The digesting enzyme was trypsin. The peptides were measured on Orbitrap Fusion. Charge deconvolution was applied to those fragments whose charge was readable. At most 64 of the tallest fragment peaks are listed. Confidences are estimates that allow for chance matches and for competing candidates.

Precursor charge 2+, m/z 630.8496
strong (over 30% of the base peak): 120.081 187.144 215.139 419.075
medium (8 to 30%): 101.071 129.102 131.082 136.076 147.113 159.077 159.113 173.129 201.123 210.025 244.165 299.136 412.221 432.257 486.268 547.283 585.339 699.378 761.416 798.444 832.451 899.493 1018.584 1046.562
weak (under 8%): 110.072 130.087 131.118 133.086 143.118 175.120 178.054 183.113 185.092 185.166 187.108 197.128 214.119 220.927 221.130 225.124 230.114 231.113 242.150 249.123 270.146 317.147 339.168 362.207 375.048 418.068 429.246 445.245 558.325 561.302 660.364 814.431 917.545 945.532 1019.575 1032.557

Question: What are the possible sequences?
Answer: TLFTVNVGGQPK, probability 99%

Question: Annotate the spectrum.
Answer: 147.113 (y1), 244.165 (y2), 429.246 (y4), 486.268 (y5), 585.339 (y6), 699.378 (y7), 798.444 (y8), 899.493 (y9), 1046.562 (y10), 215.139 (b2), 362.207 (b3), 832.451 (b8), 129.102 (y1-H2O), 130.087 (y1-NH3), 412.221 (y4-NH3), 197.128 (b2-H2O), 445.245 (b4-H2O), 187.144 (a2), 173.129 (TV-CO internal), 183.113 (TV-H2O internal), 201.123 (TV internal), 214.119 (VN internal), 221.130 (FT-CO internal), 231.113 (FT-H2O internal), 249.123 (FT internal), 101.071 (immonium Q), 120.081 (immonium F)

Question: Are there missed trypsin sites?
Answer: No missed cleavages.